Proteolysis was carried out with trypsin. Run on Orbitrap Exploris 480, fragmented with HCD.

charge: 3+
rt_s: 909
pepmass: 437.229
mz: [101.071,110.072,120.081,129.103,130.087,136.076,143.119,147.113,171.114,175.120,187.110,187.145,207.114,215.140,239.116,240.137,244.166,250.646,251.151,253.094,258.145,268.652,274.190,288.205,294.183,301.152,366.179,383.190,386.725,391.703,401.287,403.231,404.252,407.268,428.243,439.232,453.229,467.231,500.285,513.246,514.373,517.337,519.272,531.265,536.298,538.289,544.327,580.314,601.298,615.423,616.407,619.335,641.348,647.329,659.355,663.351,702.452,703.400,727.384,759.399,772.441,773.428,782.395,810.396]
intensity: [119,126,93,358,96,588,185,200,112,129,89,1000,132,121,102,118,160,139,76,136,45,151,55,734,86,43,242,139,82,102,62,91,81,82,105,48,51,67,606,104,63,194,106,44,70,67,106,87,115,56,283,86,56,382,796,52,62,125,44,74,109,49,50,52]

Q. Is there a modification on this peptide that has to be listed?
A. No, none.

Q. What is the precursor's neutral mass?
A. Using (m/z − 1.00728) × 3, the mass is 1308.665 Da.

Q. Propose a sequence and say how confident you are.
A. SFRQQYPDLR, probability 99%

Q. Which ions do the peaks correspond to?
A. 101.071: imm Q, 120.081: imm F, 136.076: imm Y, 175.120: y1, 207.114: a2, 250.646: y4++, 288.205: y2, 403.231: y3, 500.285: y4, 519.272: b4, 538.289: y8++, 619.335: a5, 647.329: b5, 663.351: y5, 782.395: a6, 810.396: b6
Probably mixed in: TIDHLFK/2 at m/z 437.25, with 147.113: y1, 215.140: b2, 294.183: y2, 407.268: y3, 467.231: b4, 544.327: y4, 580.314: b5, 659.355: y5, 727.384: b6, 772.441: y6